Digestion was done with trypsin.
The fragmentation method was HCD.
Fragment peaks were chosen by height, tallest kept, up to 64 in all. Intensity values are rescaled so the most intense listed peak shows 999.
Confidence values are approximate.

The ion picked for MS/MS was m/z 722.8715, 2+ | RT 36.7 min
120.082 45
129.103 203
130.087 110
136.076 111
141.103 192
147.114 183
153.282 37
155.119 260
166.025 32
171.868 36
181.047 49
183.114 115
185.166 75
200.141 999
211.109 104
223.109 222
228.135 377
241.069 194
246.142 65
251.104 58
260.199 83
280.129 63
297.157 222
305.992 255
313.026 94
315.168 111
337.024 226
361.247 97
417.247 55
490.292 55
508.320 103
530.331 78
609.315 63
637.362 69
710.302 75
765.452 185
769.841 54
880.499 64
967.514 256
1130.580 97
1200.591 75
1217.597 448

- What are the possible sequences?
  NISYSDKEFTIK [99%]

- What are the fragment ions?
  147.114: y(1)
260.199: y(2)
361.247: y(3)
508.320: y(4)
637.362: y(5)
765.452: y(6)
967.514: y(8)
1130.580: y(9)
1217.597: y(10)
609.315: y(10)++
228.135: b(2)
315.168: b(3)
129.103: y(1)-H2O
130.087: y(1)-NH3
1200.591: y(10)-NH3
211.109: b(2)-NH3
297.157: b(3)-H2O
200.141: a(2)
223.109: int. SY-CO
251.104: int. SY
120.082: Imm-F
136.076: Imm-Y

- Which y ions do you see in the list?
  y1, y2, y3, y4, y5, y6, y8, y9 and y10.